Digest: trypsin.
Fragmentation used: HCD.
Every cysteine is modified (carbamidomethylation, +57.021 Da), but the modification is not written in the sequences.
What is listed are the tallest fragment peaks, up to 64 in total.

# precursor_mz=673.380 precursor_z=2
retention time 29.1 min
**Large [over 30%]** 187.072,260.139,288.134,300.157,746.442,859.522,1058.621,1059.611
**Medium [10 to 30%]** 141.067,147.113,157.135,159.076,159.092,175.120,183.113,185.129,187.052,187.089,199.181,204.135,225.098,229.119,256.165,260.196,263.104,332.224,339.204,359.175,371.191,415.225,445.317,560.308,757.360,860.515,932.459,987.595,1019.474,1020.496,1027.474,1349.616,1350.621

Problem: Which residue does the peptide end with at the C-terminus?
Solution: Lysine, i.e. K.

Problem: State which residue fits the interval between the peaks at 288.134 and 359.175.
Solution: A gap of 71.041 fits alanine (A), residue mass 71.037.

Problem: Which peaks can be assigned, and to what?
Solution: y1 = 147.113; y2 = 204.135; y3 = 332.224; y4 = 445.317; y7 = 746.442; y8 = 859.522; y9 = 987.595; y10 = 1058.621; b2 = 288.134; b3 = 359.175; a2 = 260.139; int(LA-CO) = 157.135; int(LA) = 185.129; immonium W = 159.092

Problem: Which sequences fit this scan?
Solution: TWAQLATELKGK, secure

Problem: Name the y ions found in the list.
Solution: y1, y2, y3, y4, y7, y8, y9 and y10.